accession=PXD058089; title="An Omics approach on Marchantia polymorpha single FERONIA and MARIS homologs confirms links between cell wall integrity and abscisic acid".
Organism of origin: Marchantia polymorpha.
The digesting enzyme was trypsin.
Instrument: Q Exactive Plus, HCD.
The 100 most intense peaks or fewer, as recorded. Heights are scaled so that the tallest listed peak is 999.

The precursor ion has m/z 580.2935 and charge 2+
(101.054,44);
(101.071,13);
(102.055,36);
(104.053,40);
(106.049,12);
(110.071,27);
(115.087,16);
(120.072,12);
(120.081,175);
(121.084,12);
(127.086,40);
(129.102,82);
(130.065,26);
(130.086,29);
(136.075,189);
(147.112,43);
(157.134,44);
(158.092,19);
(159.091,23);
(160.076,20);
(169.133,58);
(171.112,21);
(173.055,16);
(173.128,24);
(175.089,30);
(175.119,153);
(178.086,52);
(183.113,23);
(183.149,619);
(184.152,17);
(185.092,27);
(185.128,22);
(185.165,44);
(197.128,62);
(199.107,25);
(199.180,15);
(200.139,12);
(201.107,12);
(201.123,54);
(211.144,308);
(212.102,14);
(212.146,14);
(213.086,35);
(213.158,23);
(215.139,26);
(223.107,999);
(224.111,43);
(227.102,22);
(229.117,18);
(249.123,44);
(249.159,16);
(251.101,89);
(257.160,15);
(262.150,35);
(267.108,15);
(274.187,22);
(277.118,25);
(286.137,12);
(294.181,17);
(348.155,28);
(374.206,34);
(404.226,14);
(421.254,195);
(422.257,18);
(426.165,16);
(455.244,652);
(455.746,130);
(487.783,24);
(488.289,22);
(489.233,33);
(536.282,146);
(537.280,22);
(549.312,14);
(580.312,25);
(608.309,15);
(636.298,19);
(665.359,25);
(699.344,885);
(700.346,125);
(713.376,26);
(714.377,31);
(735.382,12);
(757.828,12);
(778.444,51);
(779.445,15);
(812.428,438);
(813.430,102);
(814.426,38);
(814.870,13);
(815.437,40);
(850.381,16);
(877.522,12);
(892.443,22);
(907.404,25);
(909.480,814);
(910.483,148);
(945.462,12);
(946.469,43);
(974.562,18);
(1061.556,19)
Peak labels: 223.107 a2; 699.344 y5; 909.480 y7; 455.244 y7^2; 183.149 internal PL-CO; 812.428 y6; 211.144 internal PL; 421.254 y3; 136.075 imm. Y; 120.081 imm. F; 175.119 y1; 910.483 y7+i; 536.282 y4; 455.746 y7^2+i; 700.346 y5+i; 813.430 y6+i; 251.101 b2; 224.111 a2+i; 815.437 y6+3i; 814.426 y6+2i; 374.206 internal YPL; 489.233 internal PLYD; 348.155 b3; 274.187 y2; 158.092 y1-NH3; 636.298 internal PLYDF; 422.257 y3+i; 184.152 internal PL-CO+i; 426.165 internal YDF; 257.160 y2-NH3; 212.146 internal PL+i; 404.226 y3-NH3; 121.084 imm. F+i
Putative IDs:
  SYPLYDFVR (99%)
Mods: none | Monoisotopic mass: 1158.5710 Da | Matched intensity: 79% | Bonds covered: 7 of 8